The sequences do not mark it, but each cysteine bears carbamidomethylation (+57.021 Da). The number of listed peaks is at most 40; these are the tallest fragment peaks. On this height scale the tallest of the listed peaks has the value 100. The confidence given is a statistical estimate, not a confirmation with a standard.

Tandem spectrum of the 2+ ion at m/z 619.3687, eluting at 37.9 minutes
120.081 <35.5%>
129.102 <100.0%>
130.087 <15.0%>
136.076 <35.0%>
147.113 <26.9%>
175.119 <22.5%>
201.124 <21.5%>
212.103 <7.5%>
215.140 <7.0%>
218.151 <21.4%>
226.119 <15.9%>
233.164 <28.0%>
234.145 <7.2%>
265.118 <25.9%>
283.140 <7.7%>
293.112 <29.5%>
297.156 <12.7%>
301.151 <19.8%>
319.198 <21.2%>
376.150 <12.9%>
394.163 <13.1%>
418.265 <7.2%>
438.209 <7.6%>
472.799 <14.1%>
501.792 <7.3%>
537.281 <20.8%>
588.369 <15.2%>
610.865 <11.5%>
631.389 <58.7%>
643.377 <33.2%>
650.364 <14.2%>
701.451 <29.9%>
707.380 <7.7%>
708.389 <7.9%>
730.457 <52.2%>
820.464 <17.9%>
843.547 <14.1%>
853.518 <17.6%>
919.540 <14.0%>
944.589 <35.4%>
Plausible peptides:
1) KGDHVIGIVTAK (confidence 99%)
Modifications: none; Chemical formula: C55H96N16O16; Precursor error: +3.1 ppm; Explained intensity: 44%; Source protein: Exosome complex component RRP40 (EXOSC3, Q9NQT5); Position in protein: 113-124; Organism: Homo sapiens; Neutral mass: 1236.723 Da; Order taken from the database: K1-D3
Marked peaks:
y1-H2O	129.102
y7	701.451
y1	147.113
y2-NH3	201.124
y2	218.151
y3	319.198
b5	537.281
b3	301.151
b8	820.464
y6	588.369
y1-NH3	130.087
b6	650.364
b9	919.540
precursor-NH3(2+)	610.865
b7	707.380
b3-H2O	283.140
b4	438.209
b10-H2O(2+)	501.792
y4	418.265

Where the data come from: In terms of species, the sample is from Homo sapiens. Fragmentation used: HCD.